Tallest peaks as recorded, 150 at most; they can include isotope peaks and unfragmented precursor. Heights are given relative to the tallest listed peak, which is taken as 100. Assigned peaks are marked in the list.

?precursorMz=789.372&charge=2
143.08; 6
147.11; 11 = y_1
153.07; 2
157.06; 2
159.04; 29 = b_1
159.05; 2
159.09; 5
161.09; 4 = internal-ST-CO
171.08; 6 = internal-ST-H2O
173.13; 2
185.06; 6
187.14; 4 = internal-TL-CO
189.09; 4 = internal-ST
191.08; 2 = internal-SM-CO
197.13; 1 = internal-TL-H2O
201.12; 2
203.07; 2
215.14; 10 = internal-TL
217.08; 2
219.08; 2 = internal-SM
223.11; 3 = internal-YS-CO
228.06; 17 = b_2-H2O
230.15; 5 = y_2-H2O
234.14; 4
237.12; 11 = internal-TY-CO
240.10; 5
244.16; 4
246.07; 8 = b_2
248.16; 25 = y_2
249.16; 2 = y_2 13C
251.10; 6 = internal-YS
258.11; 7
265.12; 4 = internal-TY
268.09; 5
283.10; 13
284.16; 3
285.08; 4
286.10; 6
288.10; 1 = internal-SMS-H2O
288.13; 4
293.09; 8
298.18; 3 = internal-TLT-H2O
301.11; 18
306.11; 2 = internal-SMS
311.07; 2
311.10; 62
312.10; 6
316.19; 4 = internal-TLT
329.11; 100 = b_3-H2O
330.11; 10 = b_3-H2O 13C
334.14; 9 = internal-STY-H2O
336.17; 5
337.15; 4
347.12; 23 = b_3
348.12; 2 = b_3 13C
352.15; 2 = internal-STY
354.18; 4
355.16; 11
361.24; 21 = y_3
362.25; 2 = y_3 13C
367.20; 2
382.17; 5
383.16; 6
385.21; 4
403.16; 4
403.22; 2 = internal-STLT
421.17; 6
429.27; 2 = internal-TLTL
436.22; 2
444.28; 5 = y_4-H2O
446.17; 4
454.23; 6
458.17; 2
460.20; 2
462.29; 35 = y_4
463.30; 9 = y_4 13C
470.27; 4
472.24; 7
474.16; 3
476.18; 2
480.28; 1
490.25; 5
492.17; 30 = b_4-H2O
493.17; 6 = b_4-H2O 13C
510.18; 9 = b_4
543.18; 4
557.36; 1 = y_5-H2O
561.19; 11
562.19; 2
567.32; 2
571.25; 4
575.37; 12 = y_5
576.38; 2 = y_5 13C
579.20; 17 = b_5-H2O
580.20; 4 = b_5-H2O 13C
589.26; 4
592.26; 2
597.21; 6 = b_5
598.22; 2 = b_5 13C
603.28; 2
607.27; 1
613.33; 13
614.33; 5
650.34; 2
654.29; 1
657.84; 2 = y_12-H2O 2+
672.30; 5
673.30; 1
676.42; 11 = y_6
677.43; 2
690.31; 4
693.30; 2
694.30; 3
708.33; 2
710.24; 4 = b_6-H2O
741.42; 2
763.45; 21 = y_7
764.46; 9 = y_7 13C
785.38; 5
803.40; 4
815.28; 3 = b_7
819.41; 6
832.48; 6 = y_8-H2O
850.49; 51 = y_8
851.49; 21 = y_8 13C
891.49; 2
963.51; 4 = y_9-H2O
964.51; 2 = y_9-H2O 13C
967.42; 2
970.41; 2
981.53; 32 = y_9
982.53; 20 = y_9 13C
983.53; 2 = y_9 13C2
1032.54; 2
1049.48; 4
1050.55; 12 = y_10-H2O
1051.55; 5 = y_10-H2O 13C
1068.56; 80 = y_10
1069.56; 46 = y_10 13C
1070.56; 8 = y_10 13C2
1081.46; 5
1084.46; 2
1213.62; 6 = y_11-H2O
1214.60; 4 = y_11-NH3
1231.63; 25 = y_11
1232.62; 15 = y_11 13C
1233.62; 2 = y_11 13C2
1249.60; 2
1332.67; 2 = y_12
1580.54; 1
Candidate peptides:
1) [+43.0058]-DSTYSMSSTLTLTK - strong
Monoisotopic mass: 1576.7291 Da
Cleavages seen: 13 of 13
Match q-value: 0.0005
Order taken from the database: none

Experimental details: The sample under study is from Rattus norvegicus. Conditions of this sample: material: beta cell line (insulinoma cells); extract: anti-FLAG co-immunoprecipitate, on-bead tryptic digest. The digesting enzyme was trypsin. Fragmentation was carried out by HCD, with Q Exactive as the instrument.